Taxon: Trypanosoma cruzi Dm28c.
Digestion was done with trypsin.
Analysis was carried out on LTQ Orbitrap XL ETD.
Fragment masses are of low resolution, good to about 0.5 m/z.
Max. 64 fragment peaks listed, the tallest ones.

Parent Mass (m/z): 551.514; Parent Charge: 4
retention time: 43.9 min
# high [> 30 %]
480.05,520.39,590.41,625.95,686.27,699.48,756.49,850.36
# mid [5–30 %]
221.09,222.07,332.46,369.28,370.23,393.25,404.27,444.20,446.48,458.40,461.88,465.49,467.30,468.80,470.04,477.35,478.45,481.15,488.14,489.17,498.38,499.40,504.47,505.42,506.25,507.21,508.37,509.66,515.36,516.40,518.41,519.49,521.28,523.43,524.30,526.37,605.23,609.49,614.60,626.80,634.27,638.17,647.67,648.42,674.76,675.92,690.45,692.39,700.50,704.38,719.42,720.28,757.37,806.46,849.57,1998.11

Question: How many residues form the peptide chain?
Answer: Number of residues: 18.

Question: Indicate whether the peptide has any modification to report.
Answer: Yes - oxidation on M1.

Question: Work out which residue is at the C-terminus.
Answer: Lysine (K)

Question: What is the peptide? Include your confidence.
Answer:
1. M[+15.9949]DDKSVNFAQERYDEIVK, probability 99%

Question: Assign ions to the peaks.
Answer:
461.88 y7++
526.37 y8++
590.41 y9++
625.95 y10++
699.48 y11++
756.49 y12++
609.49 y15+++
506.25 b4
692.39 b6
477.35 b8++
719.42 b12++
480.05 b12+++
690.45 y11-H2O++
488.14 y4 or b4-H2O
686.27 y17+++ or b17+++
849.57 y14++ or b14-H2O++

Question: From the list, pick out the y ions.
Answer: y7, y8, y9, y10, y11, y12 and y15.

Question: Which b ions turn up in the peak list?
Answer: b4, b6, b8 and b12.

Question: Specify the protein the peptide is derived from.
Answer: Elongation factor 1-alpha (Ef-1-alpha) (TCDM_04654, V5DGZ5), residues 155 to 172.

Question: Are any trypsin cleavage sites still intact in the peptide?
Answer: Yes, 2: after K4 and R12.